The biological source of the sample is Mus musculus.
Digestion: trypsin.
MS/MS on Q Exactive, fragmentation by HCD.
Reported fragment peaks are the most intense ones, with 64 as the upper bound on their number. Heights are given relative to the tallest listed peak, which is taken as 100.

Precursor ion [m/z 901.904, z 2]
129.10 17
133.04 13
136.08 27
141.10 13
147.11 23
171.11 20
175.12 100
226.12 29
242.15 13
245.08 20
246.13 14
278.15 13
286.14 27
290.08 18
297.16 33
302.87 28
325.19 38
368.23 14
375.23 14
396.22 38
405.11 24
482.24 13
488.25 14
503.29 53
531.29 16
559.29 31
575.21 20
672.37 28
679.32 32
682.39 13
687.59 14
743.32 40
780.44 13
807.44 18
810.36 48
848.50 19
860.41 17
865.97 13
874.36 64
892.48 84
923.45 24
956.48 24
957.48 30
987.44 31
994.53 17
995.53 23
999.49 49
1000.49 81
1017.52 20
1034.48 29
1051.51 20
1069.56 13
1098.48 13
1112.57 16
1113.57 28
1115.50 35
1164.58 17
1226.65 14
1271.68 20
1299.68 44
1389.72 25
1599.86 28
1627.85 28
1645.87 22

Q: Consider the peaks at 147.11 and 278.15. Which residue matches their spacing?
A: Gap: 131.04 | Match: methionine (M) | Residue mass: 131.04

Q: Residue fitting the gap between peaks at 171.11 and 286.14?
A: The observed gap, 115.03, agrees with the residue mass of aspartate (D), 115.03.

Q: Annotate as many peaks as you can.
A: y1 147.11, y2 278.15, y4 482.24, y7 743.32, y8 874.36, y9 987.44, y10 1115.50, b2 171.11, b3 286.14, b5 575.21, y1-H2O 129.10, y7-CH4SO 679.32, y8-CH4SO 810.36, y9-CH4SO 923.45, y10-CH4SO 1051.51, y10-NH3 1098.48, y11-CH4SO 1164.58, imm(C(cam)) 133.04

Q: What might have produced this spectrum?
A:
1) VADEC(+57.02)IQIMGGM(+15.99)GFMK	99%